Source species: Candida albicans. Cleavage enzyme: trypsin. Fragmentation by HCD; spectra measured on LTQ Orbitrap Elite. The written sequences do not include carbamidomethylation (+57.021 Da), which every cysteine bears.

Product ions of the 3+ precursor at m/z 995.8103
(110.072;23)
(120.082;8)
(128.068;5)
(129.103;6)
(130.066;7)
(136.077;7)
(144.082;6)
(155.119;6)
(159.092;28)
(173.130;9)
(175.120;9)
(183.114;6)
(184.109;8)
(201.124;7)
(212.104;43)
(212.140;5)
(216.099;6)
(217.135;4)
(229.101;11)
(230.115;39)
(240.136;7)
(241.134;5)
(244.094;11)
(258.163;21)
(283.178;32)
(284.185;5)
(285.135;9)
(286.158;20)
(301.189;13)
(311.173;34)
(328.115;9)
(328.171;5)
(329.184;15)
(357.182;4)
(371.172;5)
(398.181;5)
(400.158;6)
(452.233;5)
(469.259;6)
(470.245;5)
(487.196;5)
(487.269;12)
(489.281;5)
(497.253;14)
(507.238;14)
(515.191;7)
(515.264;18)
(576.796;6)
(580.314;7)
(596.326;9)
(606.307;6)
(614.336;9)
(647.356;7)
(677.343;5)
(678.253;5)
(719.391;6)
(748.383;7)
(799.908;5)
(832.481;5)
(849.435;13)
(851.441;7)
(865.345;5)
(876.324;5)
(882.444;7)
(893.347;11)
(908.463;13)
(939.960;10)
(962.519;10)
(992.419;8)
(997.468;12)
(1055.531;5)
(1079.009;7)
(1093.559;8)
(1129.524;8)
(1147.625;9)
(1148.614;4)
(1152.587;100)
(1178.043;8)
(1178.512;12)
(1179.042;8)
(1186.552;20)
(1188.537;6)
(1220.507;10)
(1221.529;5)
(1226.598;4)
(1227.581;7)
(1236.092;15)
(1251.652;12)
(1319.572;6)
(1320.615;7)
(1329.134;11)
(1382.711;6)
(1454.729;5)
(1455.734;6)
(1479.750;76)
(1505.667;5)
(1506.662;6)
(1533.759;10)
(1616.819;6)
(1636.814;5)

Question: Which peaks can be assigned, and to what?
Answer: 1152.587 = y12 | 1479.750 = y15 | 212.104 = b3-H2O | 230.115 = b3 | 311.173 = b4-H2O | 159.092 = W immonium | 110.072 = H immonium | 258.163 = int VW-CO | 286.158 = int VW | 1186.552 = y22^2+ | 515.264 = b5 | 329.184 = b4 | 1236.092 = y23^2+ | 497.253 = b5-H2O | 301.189 = a4 | 908.463 = y10 | 997.468 = y19^2+ | 487.269 = a5 | 1251.652 = y13 | 1329.134 = y24^2+ | 229.101 = int PM | 939.960 = y18^2+ | 285.135 = int FH | 175.120 = y1 | 596.326 = b6-H2O | 614.336 = b6 | 173.130 = int TV-CO | 120.082 = F immonium | 1129.524 = y21^2+ | 1178.043 = y22-NH3^2+ | 136.077 = Y immonium | 1320.615 = y24-NH3^2+ | 851.441 = y9 | 882.444 = y17^2+ | 1079.009 = y20^2+ | 201.124 = int TV | 1227.581 = y23-NH3^2+ | 515.191 = int N(deam)DFH | 647.356 = y7 | 576.796 = y12^2+ | 183.114 = int TV-H2O | 216.099 = int NT | 1382.711 = y14 | 1506.662 = b13 | 1616.819 = y16 | 489.281 = y5 | 328.171 = int PMV | 1055.531 = y11 | 799.908 = y16-H2O^2+

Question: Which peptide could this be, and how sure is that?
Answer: AGTVWVNTYN(deam)DFHPMVPFGGFSASGIGR - 98%

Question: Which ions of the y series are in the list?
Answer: y1, y5, y7, y9, y10, y11, y12, y13, y14, y15, y16, y17, y18, y19, y20, y21, y22, y23 and y24.

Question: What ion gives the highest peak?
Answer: At m/z 1152.587 the ion is y12, which denotes the last 12 residues (PFGGFSASGIGR), charge 1+.